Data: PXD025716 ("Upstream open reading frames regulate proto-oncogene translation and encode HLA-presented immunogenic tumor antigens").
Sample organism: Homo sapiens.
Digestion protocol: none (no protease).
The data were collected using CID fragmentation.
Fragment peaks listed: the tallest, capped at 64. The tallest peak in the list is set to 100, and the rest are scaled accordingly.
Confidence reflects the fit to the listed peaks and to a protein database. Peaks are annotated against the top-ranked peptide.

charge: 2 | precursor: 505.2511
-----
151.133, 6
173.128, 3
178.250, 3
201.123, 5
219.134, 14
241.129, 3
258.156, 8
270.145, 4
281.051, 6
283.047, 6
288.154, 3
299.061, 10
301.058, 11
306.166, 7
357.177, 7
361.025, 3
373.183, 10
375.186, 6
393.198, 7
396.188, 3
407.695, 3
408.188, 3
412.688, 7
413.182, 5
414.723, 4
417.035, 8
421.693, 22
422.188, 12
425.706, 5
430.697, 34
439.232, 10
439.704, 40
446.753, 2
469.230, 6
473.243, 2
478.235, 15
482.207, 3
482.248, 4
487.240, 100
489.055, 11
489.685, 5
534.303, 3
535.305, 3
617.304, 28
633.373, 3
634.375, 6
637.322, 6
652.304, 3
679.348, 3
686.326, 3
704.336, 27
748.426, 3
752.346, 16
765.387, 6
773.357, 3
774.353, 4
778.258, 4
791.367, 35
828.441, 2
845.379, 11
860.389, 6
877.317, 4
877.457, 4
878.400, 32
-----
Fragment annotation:
219.13  y2
306.17  y3
393.20  y4
637.32  y6
752.35  y7
258.16  b2
373.18  b3
617.30  b5
704.34  b6
791.37  b7
396.19  b7^2+
878.40  b8
439.70  b8^2+
201.12  y2-18
288.15  y3-18
375.19  y4-18
241.13  b2-17
686.33  b6-18
773.36  b7-18
860.39  b8-18
430.70  b8-18^2+
First choice: TRDPFSSSL (confident)
Mods: none; Monoisotopic mass: 1008.4876 Da; Precursor mass error: +0.0 ppm; Matched intensity: 46%; Bonds covered: 6 of 8; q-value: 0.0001; Taxon: Homo sapiens; Neutral mass: 1008.488 Da; Residues the ladder does not order: T1-R2, P4-F5